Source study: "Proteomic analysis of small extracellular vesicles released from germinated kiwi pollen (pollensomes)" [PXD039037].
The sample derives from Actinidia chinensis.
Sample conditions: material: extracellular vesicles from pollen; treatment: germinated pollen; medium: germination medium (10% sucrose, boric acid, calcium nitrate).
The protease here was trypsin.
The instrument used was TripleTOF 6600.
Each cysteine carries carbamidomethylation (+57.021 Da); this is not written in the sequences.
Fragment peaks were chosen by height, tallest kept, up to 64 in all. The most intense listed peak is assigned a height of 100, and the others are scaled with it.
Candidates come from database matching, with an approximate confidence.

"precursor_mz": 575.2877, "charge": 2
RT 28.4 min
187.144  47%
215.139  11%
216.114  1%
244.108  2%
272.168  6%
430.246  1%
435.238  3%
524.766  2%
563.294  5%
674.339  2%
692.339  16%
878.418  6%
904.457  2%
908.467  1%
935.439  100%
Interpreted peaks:
- y2 +PR, 272.168
- y3 +Y, 435.238
- y4 +Q, 563.294
- y5 +E, 692.339
- y7 +GW, 935.439
- y8(2+) +I, 524.766
- b2 +TI, 215.139
- b7, 878.418
- a2, 187.144
- int(GW-CO), 216.114
- int(GW), 244.108
First choice: TIGWEQYPR (near certain)
Modified residues: none
Molecular formula: C53H76N14O15
Precursor mass error: -0.5 ppm
Cleavages seen: 6 of 8
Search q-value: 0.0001
Taxon: Actinidia chinensis